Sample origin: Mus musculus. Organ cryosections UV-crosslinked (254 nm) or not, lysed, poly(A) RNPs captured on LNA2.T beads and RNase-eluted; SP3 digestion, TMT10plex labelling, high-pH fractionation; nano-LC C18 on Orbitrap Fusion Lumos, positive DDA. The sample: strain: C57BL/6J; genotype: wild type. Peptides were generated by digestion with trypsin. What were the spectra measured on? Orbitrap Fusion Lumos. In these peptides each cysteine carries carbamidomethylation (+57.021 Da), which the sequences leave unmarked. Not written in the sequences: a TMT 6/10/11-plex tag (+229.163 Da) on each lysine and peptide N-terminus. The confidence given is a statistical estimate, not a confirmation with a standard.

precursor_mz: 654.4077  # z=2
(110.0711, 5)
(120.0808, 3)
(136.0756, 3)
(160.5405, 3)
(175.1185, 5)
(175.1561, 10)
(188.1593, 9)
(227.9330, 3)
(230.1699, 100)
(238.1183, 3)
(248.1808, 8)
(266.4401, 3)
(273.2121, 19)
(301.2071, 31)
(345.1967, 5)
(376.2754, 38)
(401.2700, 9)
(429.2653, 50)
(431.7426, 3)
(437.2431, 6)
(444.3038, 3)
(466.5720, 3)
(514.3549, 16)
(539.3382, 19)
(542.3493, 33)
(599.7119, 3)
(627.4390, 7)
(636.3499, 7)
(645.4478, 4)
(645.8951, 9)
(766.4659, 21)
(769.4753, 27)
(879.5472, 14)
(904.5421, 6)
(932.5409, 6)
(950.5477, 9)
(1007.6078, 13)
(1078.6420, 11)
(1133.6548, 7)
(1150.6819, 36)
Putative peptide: AQLLNYK (95%)
Elemental formula: C55[13C]8H104N12[15N]2O15
Calculated monoisotopic mass: 1306.8015 Da
Matched intensity: 74%
Bond coverage: 5 of 6
Protein's organism: Mus musculus
Neutral mass: 1306.801 Da
Residues the ladder does not order: L4-N5
Fragment assignments:
m/z 230.1699: tag ion
m/z 429.2653: b2
m/z 376.2754: y1
m/z 542.3493: b3
m/z 301.2071: b1
m/z 769.4753: b5
m/z 766.4659: y4
m/z 539.3382: y2
m/z 273.2121: a1
m/z 514.3549: a3
m/z 879.5472: y5
m/z 1007.6078: y6
m/z 401.2700: a2
m/z 645.8951: precursor-NH3 2+
m/z 636.3499: y3-NH3
m/z 904.5421: a6
m/z 932.5409: b6
m/z 136.0756: Imm-Y